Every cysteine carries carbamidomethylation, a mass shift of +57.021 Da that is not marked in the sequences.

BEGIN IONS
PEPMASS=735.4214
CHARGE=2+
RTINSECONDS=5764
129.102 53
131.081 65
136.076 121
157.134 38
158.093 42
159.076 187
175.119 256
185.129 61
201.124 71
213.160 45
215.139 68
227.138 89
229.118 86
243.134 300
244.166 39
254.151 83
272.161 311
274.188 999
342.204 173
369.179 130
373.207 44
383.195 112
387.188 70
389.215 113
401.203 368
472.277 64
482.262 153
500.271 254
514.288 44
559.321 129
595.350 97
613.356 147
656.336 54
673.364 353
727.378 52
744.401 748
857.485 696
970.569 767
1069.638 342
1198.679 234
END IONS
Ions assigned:
175.119,y1+
274.188,y2+
389.215,y3+
559.321,y5+
673.364,y6+
744.401,y7+
857.485,y8+
970.569,y9+
1069.638,y10+
1198.679,y11+
159.076,b2+
272.161,b3+
401.203,b4+
500.271,b5+
613.356,b6+
158.093,y1-NH3+
656.336,y6-NH3+
727.378,y7-NH3+
254.151,b3-H2O+
383.195,b4-H2O+
482.262,b5-H2O+
595.350,b6-H2O+
131.081,a2+
244.166,a3+
373.207,a4+
472.277,a5+
157.134,AI-CO internal
185.129,AI internal
201.124,EV-CO internal
213.160,VL internal
215.139,IE-CO internal
229.118,EV internal
243.134,IE internal
342.204,IEV internal
ID: SAIEVLLANGIDVR
Conf.: very strong, 99%
Mods: none
Precursor mass error: +2.2 ppm
Explained intensity: 94%
Cleavages seen: 11 of 13
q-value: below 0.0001
Precursor neutral mass: 1468.828 Da

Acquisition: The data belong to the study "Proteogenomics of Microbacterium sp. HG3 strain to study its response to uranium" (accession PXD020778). Species of origin: Microbacterium sp. Recorded for this sample: strain: HG3. Proteolysis was carried out with trypsin. Data acquired on Q Exactive HF.